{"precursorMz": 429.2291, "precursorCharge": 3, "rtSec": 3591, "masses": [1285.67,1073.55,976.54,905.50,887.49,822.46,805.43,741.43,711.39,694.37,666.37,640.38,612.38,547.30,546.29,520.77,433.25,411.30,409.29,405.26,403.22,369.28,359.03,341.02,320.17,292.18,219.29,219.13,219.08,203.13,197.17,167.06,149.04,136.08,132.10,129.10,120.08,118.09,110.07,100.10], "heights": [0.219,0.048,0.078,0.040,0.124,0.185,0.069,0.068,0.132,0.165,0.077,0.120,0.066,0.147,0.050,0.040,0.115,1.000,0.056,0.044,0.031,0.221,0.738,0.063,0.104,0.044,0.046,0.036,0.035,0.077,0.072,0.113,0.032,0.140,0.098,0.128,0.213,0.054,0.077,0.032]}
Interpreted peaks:
ion	m/z
y1 +L	132.10
b2 +RY	320.17
b3 +I	433.25
b4 +N	547.30
b5 +F	694.37
b6 +K	822.46
b8^2 +M(ox)A	520.77
b6-NH3	805.43
b6-NH3^2	403.22
b7-CH4SO	905.50
b8-CH4SO	976.54
a2	292.18
a3	405.26
a5	666.37
precursor	1285.67
Imm-F	120.08
Imm-Y	136.08
Rank 1: RYINFKM(ox)ANL
How sure: 0.99
Modifications: oxidation on M7 | Calculated mass: 1284.6649 Da | Bonds covered: 7 of 9 | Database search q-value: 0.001 | Protein: BTB/POZ domain-containing protein KCTD9 (KCTD9, Q7L273) | Protein positions: 236-245 | Order not fixed by the main ion series: R1-Y2, M7-A8

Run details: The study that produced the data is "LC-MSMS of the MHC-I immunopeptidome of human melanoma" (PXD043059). Organism of origin: Homo sapiens. Conditions of this sample: extract: MHC class I immunoprecipitated peptides. Protease digestion: not performed. MS used: orbitrap.